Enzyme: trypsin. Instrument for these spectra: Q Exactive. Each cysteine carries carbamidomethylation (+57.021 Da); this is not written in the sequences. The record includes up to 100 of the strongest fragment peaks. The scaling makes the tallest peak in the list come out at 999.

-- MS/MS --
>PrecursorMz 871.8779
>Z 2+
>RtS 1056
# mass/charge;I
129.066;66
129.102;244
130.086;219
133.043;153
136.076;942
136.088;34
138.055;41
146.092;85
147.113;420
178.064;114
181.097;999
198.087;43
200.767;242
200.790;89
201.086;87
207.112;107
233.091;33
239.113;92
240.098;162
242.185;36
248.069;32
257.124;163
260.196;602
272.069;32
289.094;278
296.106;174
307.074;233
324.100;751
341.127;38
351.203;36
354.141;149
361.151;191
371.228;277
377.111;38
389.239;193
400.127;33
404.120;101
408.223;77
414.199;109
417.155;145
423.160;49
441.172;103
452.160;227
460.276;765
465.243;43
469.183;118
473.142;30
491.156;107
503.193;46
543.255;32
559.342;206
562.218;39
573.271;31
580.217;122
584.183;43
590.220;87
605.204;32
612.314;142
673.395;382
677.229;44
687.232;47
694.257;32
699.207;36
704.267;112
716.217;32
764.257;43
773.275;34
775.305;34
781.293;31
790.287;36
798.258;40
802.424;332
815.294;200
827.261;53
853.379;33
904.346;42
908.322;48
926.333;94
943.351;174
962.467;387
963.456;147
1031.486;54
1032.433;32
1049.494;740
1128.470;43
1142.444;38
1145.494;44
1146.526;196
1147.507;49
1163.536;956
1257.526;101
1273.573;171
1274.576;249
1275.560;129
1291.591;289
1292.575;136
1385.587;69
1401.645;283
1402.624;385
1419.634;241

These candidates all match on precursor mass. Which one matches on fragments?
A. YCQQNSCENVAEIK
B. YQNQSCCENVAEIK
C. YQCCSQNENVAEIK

A = YCQQNSCENVAEIK. The counts of b and y ions that match are 16 for A, 9 for B and 9 for C.

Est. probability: 99%
Annotated peaks: 129.102 y1-H2O | 130.086 y1-NH3 | 133.043 imm. C(cam) | 136.076 imm. Y | 147.113 y1 | 201.086 AE internal | 242.185 y2-H2O | 248.069 SC internal | 257.124 QQ internal | 260.196 y2 | 289.094 CQ internal | 296.106 a2 | 324.100 b2 | 371.228 y3-H2O | 377.111 SCE internal | 389.239 y3 | 404.120 CEN internal | 414.199 ENVA internal | 417.155 CQQ internal | 452.160 b3 | 460.276 y4 | 491.156 NSCE internal | 503.193 CENV internal | 559.342 y5 | 573.271 y10-H2O++ | 580.217 b4 | 673.395 y6 | 677.229 b5-NH3 | 694.257 b5 | 781.293 b6 | 802.424 y7 | 962.467 y8 | 1031.486 y9-H2O | 1049.494 y9 | 1163.536 y10 | 1273.573 y11-H2O | 1274.576 y11-NH3 | 1291.591 y11 | 1401.645 y12-H2O | 1402.624 y12-NH3